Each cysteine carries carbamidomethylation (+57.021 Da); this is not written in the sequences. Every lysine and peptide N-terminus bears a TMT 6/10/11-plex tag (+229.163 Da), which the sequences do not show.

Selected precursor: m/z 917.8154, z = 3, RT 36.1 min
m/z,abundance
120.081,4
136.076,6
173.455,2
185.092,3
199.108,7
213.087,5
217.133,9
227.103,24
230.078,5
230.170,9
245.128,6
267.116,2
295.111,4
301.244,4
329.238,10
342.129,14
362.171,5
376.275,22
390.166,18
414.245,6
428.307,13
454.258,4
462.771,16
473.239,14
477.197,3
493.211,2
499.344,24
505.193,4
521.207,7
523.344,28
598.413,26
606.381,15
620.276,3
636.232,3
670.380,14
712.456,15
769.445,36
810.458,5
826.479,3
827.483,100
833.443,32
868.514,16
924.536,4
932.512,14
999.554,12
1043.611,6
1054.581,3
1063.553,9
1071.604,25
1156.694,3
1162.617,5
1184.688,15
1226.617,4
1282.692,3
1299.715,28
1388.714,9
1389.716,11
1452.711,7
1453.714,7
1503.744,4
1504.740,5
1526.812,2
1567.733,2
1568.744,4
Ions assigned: 120.081 imm(F), 136.076 imm(Y), 185.092 int. DP-CO, 199.108 int. PE-CO, 213.087 int. DP, 217.133 int. PF-CO, 227.103 int. PE, 230.078 int. ND, 230.170 tag ion, 245.128 int. PF, 267.116 int. YM-CO, 295.111 int. YM, 301.244 a1, 329.238 b1, 342.129 int. DPE, 376.275 y1, 390.166 int. PEY, 428.307 b2, 473.239 int. DPFI, 499.344 b3, 505.193 int. DPEY, 521.207 int. PEYM, 523.344 y2, 598.413 b4, 606.381 y3-CH4SO, 620.276 int. PEYMV, 670.380 y3, 712.456 b5, 769.445 y4-CH4SO, 810.458 b6-NH3, 827.483 b6, 833.443 y4, 868.514 y5-CH4SO, 924.536 b7, 932.512 y5, 999.554 y6-CH4SO, 1043.611 a8, 1054.581 b8-NH3, 1063.553 y6, 1071.604 b8, 1156.694 a9, 1162.617 y7-CH4SO, 1184.688 b9, 1226.617 y7, 1282.692 b10-NH3, 1299.715 b10, 1388.714 y9-CH4SO, 1389.716 y9-CH4SO isotope, 1452.711 y9, 1453.714 y9 isotope, 1503.744 y10-CH4SO, 1504.740 y10-CH4SO isotope, 1567.733 y10, 1568.744 y10 isotope
Suggested sequence: VVAVNDPFIDPEYMVYM[Oxidation]FK (almost certain, 99%)
Mods: oxidation on M17
Elemental formula: C124[13C]8H197N23[15N]2O34S2
Error: +5.0 ppm
Protein: Glyceraldehyde-3-phosphate dehydrogenase, testis-specific (GAPDHS, O14556)
Protein's organism: Homo sapiens
Measured neutral mass: 2750.424 Da

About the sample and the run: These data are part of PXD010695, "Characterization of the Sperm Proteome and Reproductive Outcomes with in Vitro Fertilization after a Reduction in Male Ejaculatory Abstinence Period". The sample derives from Homo sapiens. Sample details: material: sperm from semen; clinical group: normal. The proteins were cleaved with trypsin. Peptides were fragmented with HCD and the spectra were recorded on Orbitrap Fusion.